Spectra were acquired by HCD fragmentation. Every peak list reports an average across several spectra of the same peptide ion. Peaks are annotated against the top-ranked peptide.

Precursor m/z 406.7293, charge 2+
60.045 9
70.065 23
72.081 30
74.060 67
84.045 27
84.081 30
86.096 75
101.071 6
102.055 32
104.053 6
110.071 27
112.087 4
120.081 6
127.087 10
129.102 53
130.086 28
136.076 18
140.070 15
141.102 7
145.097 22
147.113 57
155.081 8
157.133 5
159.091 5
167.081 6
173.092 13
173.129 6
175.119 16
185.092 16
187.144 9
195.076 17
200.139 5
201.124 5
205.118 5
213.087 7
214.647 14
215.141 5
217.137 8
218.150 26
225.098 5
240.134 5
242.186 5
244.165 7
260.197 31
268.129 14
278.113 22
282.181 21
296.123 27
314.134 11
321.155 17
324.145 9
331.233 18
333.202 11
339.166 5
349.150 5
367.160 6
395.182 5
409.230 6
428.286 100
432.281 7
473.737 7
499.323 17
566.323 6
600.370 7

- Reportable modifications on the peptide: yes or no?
  Yes. Present: cyclisation to pyroglutamate on E1.

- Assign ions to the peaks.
  147.113	y1
260.197	y2
331.233	y3
428.286	y4
214.647	y4++
499.323	y5
600.370	y6
213.087	b2
314.134	b3
129.102	y1-H2O
130.086	y1-NH3
242.186	y2-H2O
195.076	b2-H2O
296.123	b3-H2O
367.160	b4-H2O
84.045	a1
185.092	a2
145.097	internal-TA-CO
155.081	internal-TA-H2O
173.092	internal-TA
240.134	internal-APA
282.181	internal-PAL
70.065	immonium P
74.060	immonium T
84.081	immonium K-NH3
86.096	immonium L/I

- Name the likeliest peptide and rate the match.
  E[-18.0106]TTAPALK - 0.99

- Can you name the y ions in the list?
  y1, y2, y3, y4, y5 and y6.

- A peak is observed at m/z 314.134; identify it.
  m/z 314.134 is identified as b3, representing the first 3 residues (ETT), charge 1+.

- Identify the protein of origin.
  Magnesium-transporting ATPase, P-type 1 (mgtA, P0ABB8), residues 549 to 556.